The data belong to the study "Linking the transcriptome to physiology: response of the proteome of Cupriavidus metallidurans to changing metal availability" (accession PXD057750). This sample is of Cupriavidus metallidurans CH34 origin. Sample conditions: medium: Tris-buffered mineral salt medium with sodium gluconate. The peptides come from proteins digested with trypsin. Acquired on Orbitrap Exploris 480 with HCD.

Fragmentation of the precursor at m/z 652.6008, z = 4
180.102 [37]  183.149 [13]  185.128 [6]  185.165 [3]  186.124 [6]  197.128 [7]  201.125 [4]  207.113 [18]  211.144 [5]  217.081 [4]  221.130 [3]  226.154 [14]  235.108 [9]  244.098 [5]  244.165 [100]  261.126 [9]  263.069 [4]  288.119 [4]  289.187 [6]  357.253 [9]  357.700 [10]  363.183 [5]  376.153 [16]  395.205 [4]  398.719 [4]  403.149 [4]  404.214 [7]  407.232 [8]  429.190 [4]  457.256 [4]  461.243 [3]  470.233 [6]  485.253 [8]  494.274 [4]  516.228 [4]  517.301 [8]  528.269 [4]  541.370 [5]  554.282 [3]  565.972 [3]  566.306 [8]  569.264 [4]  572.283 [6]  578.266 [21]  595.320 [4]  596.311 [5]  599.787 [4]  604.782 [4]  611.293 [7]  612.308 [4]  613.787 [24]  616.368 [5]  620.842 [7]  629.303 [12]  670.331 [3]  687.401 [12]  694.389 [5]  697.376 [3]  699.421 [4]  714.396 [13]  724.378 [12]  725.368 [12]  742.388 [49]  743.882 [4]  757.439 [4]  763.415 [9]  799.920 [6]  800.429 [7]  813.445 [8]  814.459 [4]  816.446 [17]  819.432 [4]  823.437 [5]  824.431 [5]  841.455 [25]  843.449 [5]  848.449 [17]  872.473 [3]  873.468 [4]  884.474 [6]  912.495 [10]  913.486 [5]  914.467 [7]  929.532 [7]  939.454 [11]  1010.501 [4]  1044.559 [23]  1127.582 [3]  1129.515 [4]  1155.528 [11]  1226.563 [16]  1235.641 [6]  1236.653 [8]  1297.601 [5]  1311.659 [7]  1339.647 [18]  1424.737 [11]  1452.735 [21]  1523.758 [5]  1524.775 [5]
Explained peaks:
ion	m/z
y2	244.165
b7	742.388
b8	841.455
y15++	848.449
y2-H2O	226.154
a7	714.396
b7-H2O	724.378
b6	629.303
b9	912.495
y3	357.253
b4	485.253
b6-H2O	611.293
y14++	799.920
b5	572.283
y5	541.370
b8-H2O	823.437
a4	457.256
int TDA	288.119
int HSGL	395.205
int DTDA	403.149
y7	757.439
a2	221.130
b13++	697.376
y15+++	565.972
y8	872.473
Sequences that fit:
1. FTVHSGLVAPLDRENVDTDAIIPK: 0.99
Modifications: none
Elemental formula: C116H187N31O37
Share of listed intensity explained: 36%
Bonds covered: 13 of 23
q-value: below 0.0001
Stretches of unproven order: F1-H4, L11-R13, E14-V16, T18-D19, A20-I21, P23-K24